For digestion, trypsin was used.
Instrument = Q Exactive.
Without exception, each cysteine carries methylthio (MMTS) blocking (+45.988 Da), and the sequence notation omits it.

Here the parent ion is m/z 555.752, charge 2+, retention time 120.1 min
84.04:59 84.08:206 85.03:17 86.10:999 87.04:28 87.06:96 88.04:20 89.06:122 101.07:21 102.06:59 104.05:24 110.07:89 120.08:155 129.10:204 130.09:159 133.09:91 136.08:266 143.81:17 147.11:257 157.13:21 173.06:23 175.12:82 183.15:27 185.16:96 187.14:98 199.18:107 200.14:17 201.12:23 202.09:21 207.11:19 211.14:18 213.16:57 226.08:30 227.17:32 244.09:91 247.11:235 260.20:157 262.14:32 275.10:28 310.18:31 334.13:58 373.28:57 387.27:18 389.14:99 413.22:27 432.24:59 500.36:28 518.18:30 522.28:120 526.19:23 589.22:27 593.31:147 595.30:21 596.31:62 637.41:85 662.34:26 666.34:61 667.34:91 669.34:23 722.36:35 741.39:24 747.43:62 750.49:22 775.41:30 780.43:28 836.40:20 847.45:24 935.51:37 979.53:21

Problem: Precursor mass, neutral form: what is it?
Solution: It comes to 1109.489 Da, via (m/z − 1.00728) × 2.

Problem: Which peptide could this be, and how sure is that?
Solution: [Gln->pyro-Glu]-QYNEACLLK - high

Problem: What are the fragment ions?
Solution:
ion	m/z
a1	84.04
immonium K-NH3	84.08
immonium L/I	86.10
immonium N	87.06
immonium Q	101.07
immonium E	102.06
y1-H2O	129.10
y1-NH3	130.09
immonium Y	136.08
y1	147.11
internal LL-CO	199.18
internal NE-H2O	226.08
internal LL	227.17
internal NE	244.09
a2	247.11
y2	260.20
b2	275.10
internal ACL	334.13
y3	373.28
b3	389.14
b4	518.18
y4	522.28
b5	589.22
y5	593.31
y6	722.36
y7	836.40

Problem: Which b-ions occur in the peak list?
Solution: b2, b3, b4 and b5.

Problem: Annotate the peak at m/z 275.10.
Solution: m/z: 275.10 | Ion: b2 | Description: the first 2 residues (QY), charge 1+